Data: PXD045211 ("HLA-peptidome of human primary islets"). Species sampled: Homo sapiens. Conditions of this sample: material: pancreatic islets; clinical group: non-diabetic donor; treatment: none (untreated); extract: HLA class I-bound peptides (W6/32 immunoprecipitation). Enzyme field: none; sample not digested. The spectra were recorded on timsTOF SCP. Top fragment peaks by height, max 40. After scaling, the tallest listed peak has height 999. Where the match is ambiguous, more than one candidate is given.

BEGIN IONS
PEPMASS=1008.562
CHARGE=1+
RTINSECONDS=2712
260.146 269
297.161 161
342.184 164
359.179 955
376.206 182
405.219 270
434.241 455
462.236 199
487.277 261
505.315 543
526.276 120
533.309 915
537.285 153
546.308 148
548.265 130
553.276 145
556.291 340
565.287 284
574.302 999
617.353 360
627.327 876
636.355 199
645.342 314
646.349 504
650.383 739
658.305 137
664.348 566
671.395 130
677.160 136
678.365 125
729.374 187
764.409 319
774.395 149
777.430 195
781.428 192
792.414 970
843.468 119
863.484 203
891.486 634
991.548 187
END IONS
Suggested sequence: NLMKSAFVV (firm)
Elemental formula: C46H77N11O12S; Share of listed intensity explained: 62%; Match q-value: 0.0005; From protein: Signal transducer and activator of transcription 3 (STAT3, P40763); Observed mass: 1007.555 Da
Assigned peaks: y6 650.383, y7 781.428, b3 359.179, b4 487.277, b5 574.302, b6 645.342, b7 792.414, b8 891.486, y7-NH3 764.409, b5-H2O 556.291, b6-H2O 627.327, b7-H2O 774.395, a5 546.308, a6 617.353, a8 863.484, precursor-NH3 991.548, int. MK 260.146, int. SAFV 405.219, int. KSAF 434.241